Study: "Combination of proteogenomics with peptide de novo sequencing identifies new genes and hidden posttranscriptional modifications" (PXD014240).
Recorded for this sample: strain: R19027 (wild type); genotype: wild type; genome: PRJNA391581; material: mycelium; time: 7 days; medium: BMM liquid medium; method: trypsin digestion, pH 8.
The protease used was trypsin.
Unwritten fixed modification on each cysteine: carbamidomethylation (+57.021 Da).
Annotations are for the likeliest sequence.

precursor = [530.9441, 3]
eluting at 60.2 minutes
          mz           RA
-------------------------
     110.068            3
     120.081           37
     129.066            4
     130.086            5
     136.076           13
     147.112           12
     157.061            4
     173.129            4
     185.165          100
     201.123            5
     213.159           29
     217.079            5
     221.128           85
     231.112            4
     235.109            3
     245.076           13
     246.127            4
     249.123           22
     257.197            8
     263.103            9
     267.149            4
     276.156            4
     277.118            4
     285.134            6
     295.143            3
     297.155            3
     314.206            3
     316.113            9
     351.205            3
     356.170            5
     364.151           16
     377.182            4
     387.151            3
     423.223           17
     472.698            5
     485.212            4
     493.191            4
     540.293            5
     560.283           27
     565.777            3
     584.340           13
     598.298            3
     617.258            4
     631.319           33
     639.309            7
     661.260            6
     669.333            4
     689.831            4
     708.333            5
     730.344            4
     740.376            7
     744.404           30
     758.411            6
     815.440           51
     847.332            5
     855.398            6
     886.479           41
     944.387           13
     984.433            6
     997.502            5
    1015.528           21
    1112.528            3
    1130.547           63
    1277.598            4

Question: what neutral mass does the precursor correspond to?
1589.810 Da, from (m/z − 1.00728) × 3.

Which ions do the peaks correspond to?
y1 +K at 147.11, y2 +E at 276.16, y3 +F at 423.22, y4 +H at 560.28, y5 +A at 631.32, y6 +L at 744.40, y7 +A at 815.44, y8 +A at 886.48, y9 +E at 1015.53, y10 +D at 1130.55, y10(2+) at 565.78, y11(2+) +F at 639.31, y12(2+) +T at 689.83, b2 +LV at 213.16, b3 +T at 314.21, y1-NH3 at 130.09, y9-H2O at 997.50, y10-H2O at 1112.53, a2 at 185.17, internal VT-CO at 173.13, internal VT at 201.12, internal DE-CO at 217.08, internal TF-CO at 221.13, internal TF-H2O at 231.11, internal FD-CO at 235.11, internal DE at 245.08, internal TF at 249.12, internal FD at 263.10, internal FE at 277.12, internal HF at 285.13, internal DEA at 316.11, internal AHF at 356.17, internal TFD at 364.15, internal DEAA at 387.15, internal AHFE at 485.21, internal TFDE at 493.19, immonium F at 120.08

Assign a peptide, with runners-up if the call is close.
LVTFDEAALAHFEK
Match confidence: firm, 99%